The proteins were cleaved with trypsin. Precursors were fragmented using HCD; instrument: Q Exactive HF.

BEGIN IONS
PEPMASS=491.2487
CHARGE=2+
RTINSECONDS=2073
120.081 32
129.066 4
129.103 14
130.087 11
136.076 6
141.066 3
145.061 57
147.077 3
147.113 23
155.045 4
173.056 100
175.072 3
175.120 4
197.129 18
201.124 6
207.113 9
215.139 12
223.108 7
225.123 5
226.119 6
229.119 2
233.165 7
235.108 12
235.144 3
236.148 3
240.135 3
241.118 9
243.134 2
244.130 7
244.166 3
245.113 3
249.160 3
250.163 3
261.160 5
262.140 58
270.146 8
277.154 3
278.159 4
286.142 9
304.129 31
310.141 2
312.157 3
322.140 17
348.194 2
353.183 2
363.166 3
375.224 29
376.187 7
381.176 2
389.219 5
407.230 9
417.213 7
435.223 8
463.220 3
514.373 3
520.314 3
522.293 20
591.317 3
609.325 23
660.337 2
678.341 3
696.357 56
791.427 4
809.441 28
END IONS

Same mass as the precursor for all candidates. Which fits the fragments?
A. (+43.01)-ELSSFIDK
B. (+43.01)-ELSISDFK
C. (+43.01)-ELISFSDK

A
Matched ions (b and y): 9 for A, 6 for B and 6 for C.

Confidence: strong
Assigned peaks: 147.113 is y(1)+ +K | 262.140 is y(2)+ +D | 375.224 is y(3)+ +I | 522.293 is y(4)+ +F | 609.325 is y(5)+ +S | 696.357 is y(6)+ +S | 809.441 is y(7)+ +L | 173.056 is b(1)+ +(+43.01)-E | 286.142 is b(2)+ +L | 129.103 is y(1)-H2O+ | 130.087 is y(1)-NH3+ | 244.130 is y(2)-H2O+ | 245.113 is y(2)-NH3+ | 591.317 is y(5)-H2O+ | 678.341 is y(6)-H2O+ | 791.427 is y(7)-H2O+ | 145.061 is a(1)+ | 147.077 is internal SS-CO | 175.072 is internal SS | 201.124 is internal LS | 207.113 is internal SF-CO | 229.119 is internal ID | 233.165 is internal FI-CO | 235.108 is internal SF | 261.160 is internal FI | 304.129 is internal SSF-H2O | 322.140 is internal SSF | 348.194 is internal SFI | 376.187 is internal FID | 435.223 is internal LSSF | 463.220 is internal SFID | 120.081 is imm F